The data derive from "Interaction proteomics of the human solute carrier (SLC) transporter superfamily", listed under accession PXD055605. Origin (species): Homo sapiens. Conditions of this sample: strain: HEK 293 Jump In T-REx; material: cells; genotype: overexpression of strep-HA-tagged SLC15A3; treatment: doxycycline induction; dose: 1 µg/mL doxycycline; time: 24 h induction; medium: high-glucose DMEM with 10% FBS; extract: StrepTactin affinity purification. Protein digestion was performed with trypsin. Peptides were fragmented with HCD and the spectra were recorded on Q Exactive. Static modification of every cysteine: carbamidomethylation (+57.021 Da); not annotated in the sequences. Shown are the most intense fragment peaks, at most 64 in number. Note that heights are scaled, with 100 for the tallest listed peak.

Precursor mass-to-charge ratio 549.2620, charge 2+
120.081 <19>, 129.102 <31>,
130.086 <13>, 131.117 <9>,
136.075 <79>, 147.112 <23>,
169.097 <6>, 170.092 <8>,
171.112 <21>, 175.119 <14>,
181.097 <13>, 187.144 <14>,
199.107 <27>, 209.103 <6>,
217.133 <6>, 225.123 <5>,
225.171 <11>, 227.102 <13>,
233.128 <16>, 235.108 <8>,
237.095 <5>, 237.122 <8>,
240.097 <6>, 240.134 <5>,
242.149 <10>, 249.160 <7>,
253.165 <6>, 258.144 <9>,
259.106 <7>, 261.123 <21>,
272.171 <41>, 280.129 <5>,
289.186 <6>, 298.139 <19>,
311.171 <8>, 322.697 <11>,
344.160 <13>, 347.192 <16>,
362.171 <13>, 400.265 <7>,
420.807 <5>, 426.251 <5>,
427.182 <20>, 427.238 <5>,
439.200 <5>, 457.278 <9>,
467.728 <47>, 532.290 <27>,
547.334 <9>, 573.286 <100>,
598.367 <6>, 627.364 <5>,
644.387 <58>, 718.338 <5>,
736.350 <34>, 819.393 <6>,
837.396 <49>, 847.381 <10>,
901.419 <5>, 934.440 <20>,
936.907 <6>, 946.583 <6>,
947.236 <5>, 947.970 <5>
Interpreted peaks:
mz,ion
129.102,y1-H2O+
130.086,y1-NH3+
136.075,immonium Y
147.112,y1+
171.112,PT-CO internal
181.097,PT-H2O internal
199.107,PT internal
227.102,PE internal
233.128,a2+
258.144,y2-H2O+
261.123,b2+
280.129,PEA-H2O internal
298.139,PEA internal
344.160,b3-H2O+
347.192,y3+
362.171,b3+
427.182,PEAE internal
467.728,y8++
573.286,y5+
718.338,y6-H2O+
736.350,y6+
819.393,y7-H2O+
837.396,y7+
Interpretation: YPTYPEAEK [very strong, 99%]
Bonds covered: 6 of 8
Protein's organism: Homo sapiens
Neutral mass: 1096.509 Da